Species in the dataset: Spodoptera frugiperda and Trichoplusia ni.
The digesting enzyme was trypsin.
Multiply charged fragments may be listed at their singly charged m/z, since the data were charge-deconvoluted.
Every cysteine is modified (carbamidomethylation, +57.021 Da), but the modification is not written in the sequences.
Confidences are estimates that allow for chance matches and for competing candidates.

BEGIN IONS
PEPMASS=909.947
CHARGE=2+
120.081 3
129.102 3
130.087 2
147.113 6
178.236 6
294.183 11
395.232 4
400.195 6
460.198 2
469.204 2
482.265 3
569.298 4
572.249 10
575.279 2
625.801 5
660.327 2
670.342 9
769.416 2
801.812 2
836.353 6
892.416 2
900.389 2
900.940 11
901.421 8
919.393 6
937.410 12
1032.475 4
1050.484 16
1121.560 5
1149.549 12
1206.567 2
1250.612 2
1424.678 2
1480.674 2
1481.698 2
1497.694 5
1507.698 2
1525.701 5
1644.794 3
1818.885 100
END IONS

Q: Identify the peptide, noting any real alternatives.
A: RQDGDTYTLVTSSTFK
Match confidence: confident

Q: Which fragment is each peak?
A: 1818.885 parent; 1050.484 b9; 937.410 b8; 1149.549 b10; 900.940 parent-H2O++; 294.183 y2; 572.249 b5; 670.342 y6; 901.421 parent-NH3++; 836.353 b7; 147.113 y1; 400.195 b3; 919.393 b8-H2O; 625.801 b11++; 1525.701 b14; 1121.560 a10; 395.232 y3; 569.298 y5; 1032.475 b9-H2O; 482.265 y4; 129.102 y1-H2O; 120.081 imm(F); 1644.794 y15-H2O; 769.416 y7; 460.198 b8-H2O++; 1250.612 b11; 1507.698 b14-H2O; 130.087 y1-NH3; 469.204 b8++; 1424.678 b13; 660.327 b12-H2O++; 575.279 b10++

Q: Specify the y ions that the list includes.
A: y1, y2, y3, y4, y5, y6 and y7.

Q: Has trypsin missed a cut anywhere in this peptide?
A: The count is 1, after R1.

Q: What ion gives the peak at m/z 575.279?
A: m/z 575.279 corresponds to b10++, i.e. the first 10 residues (RQDGDTYTLV), charge 2+.